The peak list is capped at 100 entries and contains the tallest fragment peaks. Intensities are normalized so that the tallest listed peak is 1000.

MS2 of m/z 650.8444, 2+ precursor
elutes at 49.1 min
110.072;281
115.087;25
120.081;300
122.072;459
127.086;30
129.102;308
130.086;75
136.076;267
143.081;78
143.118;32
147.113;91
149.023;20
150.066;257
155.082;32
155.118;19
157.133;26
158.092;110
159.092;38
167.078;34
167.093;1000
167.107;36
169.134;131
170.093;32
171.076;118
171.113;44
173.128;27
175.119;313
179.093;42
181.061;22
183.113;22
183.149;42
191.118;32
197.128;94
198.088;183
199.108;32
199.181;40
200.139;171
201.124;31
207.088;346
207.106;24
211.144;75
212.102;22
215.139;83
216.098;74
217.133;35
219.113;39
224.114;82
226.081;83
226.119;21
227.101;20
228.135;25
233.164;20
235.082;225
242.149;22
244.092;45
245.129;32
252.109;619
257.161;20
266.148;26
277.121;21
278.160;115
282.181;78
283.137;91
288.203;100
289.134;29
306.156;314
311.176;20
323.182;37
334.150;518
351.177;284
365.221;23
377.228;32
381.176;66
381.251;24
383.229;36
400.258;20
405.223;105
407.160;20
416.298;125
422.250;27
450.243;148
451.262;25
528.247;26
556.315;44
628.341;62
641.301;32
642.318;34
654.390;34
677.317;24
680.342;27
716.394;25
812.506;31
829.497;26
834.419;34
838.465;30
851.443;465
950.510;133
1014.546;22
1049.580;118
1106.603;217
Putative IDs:
1. (cam)-HGVVPLATYMR (55%)
2. H(cam)GVVPLATYMR (35%)
Same sequence; the site is what is uncertain.
Protein's organism: Homo sapiens | Measured neutral mass: 1299.674 Da
Explained peaks (best match):
Imm-H	110.07
Imm-Y	136.08
y1-NH3	158.09
a1	167.09
int. VP-CO	169.13
y1	175.12
int. PL-CO	183.15
int. VP	197.13
int. PL	211.14
a2	224.11
b2	252.11
int. PLA	282.18
y2-NH3	289.13
y2	306.16
a3	323.18
b3	351.18
int. VPLA	381.25
int. PLAT	383.23
a4	422.25
b4	450.24
y5	641.30
y7-NH3	834.42
y7	851.44
y8	950.51
y9	1049.58
y10	1106.60

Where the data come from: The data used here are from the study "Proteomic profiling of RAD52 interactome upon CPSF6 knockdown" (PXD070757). Sample source (organism): Homo sapiens. Recorded for this sample: strain: HEK293T; material: cells; genotype: control shRNA; treatment: RAD52-FLAG bait; extract: anti-FLAG immunoprecipitation. Cleavage enzyme: trypsin. The measurements used Q Exactive as the mass spectrometer and HCD for fragmentation.